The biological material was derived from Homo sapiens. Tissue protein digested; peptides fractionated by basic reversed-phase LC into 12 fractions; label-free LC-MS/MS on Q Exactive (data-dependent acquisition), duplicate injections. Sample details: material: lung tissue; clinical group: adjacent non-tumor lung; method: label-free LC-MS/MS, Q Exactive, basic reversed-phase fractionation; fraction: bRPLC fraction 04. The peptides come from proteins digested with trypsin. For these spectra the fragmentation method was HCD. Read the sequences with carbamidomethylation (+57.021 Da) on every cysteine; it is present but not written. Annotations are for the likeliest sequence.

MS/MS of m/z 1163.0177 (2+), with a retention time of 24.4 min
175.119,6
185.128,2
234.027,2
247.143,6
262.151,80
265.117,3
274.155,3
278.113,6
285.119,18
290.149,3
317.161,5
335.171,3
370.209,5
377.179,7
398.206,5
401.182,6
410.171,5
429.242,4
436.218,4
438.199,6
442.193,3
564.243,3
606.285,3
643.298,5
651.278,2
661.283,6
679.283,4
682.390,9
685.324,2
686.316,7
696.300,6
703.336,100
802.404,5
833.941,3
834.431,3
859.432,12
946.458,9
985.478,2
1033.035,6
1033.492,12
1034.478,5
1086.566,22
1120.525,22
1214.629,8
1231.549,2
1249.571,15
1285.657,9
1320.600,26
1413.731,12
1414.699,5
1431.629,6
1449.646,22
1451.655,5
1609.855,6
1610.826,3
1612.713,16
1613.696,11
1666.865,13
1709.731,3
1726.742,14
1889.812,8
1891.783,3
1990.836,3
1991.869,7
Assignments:
y1 +R	175.119
y2 +S	262.151
y3 +D	377.179
y6 +GTA	606.285
y7 +P	703.336
y8 +V	802.404
y9 +G	859.432
y10 +S	946.458
y11 +S	1033.492
y12 +S	1120.525
y13 +E	1249.571
y14 +A	1320.600
y15 +E	1449.646
y16 +Y	1612.713
y17 +N	1726.742
y18 +Y	1889.812
y19 +T	1990.836
b2 +(+43.01)-KY	335.171
b3 +T	436.218
y7-18	685.324
y7-17	686.316
y13-18	1231.549
y15-18	1431.629
y17-17	1709.731
b2-18	317.161
b5-17	696.300
internal YT	265.117
internal YN	278.113
internal PGTAD	442.193
Best match: (+43.01)-KYTYNYEAESSSGVPGTADSR [confident]
Modified residues: carbamylation on the N-terminus | Molecular formula: C98H145N27O39 | Error: +0.7 ppm | Share of listed intensity explained: 65% | Backbone bonds with an ion: 17 of 20 | Taxon: Homo sapiens | Precursor neutral mass: 2324.021 Da | Order not shown by the fragments: K1-Y2, G16-A18